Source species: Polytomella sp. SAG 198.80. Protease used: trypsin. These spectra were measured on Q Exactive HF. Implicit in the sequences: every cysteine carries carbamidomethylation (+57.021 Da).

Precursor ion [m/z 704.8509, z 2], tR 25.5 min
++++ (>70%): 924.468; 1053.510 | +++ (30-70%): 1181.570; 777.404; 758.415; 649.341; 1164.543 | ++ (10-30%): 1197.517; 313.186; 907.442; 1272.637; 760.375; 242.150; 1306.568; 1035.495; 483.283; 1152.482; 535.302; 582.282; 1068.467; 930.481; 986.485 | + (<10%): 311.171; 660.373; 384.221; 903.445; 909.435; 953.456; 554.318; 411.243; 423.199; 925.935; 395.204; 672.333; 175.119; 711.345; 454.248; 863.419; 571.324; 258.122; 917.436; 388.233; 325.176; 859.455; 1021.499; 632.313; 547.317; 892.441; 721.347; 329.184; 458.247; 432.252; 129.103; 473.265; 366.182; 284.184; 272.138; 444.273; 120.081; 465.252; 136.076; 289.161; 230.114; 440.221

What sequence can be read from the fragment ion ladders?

At charge 2+, a precursor m/z of 704.8509 gives a neutral mass of 1407.687 Da.

For the y series, read from the C-terminus and start from water plus a proton (19.018):
y1 175.119: +156.101 = R
y2 289.161: +114.042 = N
y3 388.233: +99.072 = V
y4 535.302: +147.069 = F
y5 649.341: +114.039 = N
y6 777.404: +128.063 = Q
y7 924.468: +147.064 = F
y8 1053.510: +129.042 = E
y9 1181.570: +128.060 = Q
The gap from the last y ion to the whole peptide (MH+) is 227.12, which corresponds to possibly A + R, or L/I + N, or Q + V (order not shown)

With a proton (1.007) as the starting point, the b ladder from the N-terminus reads:
b ion 632.313: +631.306 = residues not identified by this step
b ion 760.375: +128.062 = Q

What the steps support is [gap 227.12]QEFQNFVNR; they leave the rest open.

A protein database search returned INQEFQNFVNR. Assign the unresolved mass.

227.12: IN, 227.127 by calculation
Peptide mass: 1407.690 Da (calculated).

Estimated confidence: firm
Assignments: 175.119 y1, 289.161 y2, 388.233 y3, 535.302 y4, 649.341 y5, 325.176 y5++, 777.404 y6, 924.468 y7, 1053.510 y8, 1181.570 y9, 632.313 b5, 760.375 b6, 272.138 y2-NH3, 907.442 y7-NH3, 1035.495 y8-H2O, 1164.543 y9-NH3, 582.282 y9-H2O++, 120.081 immonium F